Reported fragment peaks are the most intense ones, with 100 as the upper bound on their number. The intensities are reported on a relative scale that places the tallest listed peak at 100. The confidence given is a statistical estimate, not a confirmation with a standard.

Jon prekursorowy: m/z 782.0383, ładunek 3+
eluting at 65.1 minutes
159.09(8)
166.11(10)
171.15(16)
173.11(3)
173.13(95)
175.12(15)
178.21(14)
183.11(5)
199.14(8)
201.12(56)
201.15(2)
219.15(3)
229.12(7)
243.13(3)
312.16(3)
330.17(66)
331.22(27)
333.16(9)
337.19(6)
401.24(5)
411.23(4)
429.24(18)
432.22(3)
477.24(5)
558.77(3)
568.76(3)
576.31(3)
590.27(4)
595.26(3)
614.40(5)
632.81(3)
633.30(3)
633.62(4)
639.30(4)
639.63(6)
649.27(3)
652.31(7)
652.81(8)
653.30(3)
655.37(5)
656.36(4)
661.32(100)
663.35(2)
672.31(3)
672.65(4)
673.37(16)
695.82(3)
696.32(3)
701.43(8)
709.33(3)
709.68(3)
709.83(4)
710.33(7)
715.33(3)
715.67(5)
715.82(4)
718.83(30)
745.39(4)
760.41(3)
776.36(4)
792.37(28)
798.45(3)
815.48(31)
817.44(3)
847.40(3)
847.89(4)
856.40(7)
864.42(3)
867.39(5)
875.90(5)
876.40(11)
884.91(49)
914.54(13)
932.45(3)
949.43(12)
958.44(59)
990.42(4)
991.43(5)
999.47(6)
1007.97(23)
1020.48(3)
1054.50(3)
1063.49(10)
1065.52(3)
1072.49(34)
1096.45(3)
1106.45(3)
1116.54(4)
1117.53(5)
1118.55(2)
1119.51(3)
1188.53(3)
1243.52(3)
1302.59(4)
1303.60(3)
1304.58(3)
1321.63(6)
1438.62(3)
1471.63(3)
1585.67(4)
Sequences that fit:
#1 SIEVFGQFN[+0.9840]GKSC[+57.0215]TDAVGDRR, very strong
Mods: deamidation on N9 and carbamidomethylation on C13
Chemical formula: C98H154N30O35S
Calculated mass: 2343.0914 Da
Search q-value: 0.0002
From protein: Complement component C9 (C9, F7GRY2)
Position in protein: 66-86
Order not fixed by the main ion series: S1-I2, S12-D15, A16-D19
Interpreted peaks: 166.11 is y2++, 173.13 is a2, 175.12 is y1, 183.11 is b2-H2O, 201.12 is b2, 229.12 is int EV, 243.13 is y4-H2O++, 312.16 is b3-H2O, 330.17 is b3, 331.22 is y2, 333.16 is int FGQ, 337.19 is y6++, 401.24 is a4, 411.23 is b4-H2O, 429.24 is b4, 432.22 is int VFGQ, 568.76 is y10++, 576.31 is b5, 632.81 is y11++, 652.31 is y12-H2O++, 652.81 is y12-NH3++, 655.37 is y6-H2O, 656.36 is y6-NH3, 661.32 is y12++, 672.31 is y18+++, 672.65 is y18+++ isotope, 673.37 is y6, 709.83 is y13-H2O++, 710.33 is y13-NH3++, 715.33 is y19+++, 715.67 is y19+++ isotope, 718.83 is y13++, 776.36 is prec-NH3+++, 792.37 is y14++, 847.40 is y15-H2O++, 847.89 is y15-NH3++, 856.40 is y15++, 875.90 is y16-H2O++, 876.40 is y16-NH3++, 884.91 is y16++, 949.43 is y17-H2O++, 958.44 is y17++, 999.47 is y18-NH3++, 1007.97 is y18++, 1072.49 is y19++, 1303.60 is y12-H2O, 1321.63 is y12, 1438.62 is b13-NH3

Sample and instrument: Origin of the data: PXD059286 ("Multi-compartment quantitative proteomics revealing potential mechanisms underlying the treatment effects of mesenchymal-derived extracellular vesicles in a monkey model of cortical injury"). Sampled organism(s): Macaca mulatta. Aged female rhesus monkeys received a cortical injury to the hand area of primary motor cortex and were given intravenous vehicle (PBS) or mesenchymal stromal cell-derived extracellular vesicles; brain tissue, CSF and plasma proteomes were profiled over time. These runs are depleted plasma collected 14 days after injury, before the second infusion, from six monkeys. The sample: material: depleted plasma; health: cortical injury of primary motor cortex; time: 14 days after injury (before second infusion). Protease: trypsin. Instrument = Orbitrap Fusion Lumos; fragmentation = HCD.